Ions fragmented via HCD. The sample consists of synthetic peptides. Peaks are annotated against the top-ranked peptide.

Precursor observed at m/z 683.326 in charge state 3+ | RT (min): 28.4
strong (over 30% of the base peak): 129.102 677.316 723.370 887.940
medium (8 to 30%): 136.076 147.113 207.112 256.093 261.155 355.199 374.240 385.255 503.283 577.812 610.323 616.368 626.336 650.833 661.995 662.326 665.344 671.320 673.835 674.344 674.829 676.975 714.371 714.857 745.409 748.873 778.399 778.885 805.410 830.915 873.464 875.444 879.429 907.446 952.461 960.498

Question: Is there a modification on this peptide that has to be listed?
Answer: None to report.

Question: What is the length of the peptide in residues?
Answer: 18 amino acid residues.

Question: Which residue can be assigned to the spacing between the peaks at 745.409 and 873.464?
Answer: Observed 128.055, residue mass 128.059, matched to glutamine (Q).

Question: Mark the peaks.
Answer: 147.113 -> y(1) +K, 261.155 -> y(2) +N, 374.240 -> y(3) +I, 503.283 -> y(4) +E, 616.368 -> y(5) +L, 745.409 -> y(6) +E, 873.464 -> y(7) +Q, 960.498 -> y(8) +S, 610.323 -> y(10) 2+ +KM, 723.370 -> y(12) 2+ +PE, 830.915 -> y(14) 2+ +SQ, 887.940 -> y(15) 2+ +N, 952.461 -> y(16) 2+ +E, 129.102 -> y(1)-H2O, 714.371 -> y(12)-H2O 2+, 714.857 -> y(12)-NH3 2+, 778.399 -> y(13)-H2O 2+, 778.885 -> y(13)-NH3 2+, 879.429 -> y(15)-NH3 2+, 256.093 -> b(3)-H2O, 677.316 -> prec-H2O 3+, 355.199 -> int PEK

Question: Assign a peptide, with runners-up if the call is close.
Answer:
#1 GSENSQPEKMSQELEINK (prob. 99%)

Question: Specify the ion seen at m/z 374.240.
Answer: That's y(3) at m/z 374.240, in other words the last 3 residues (INK), charge 1+.

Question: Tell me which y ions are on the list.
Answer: y1, y2, y3, y4, y5, y6, y7, y8, y10, y12, y14, y15 and y16.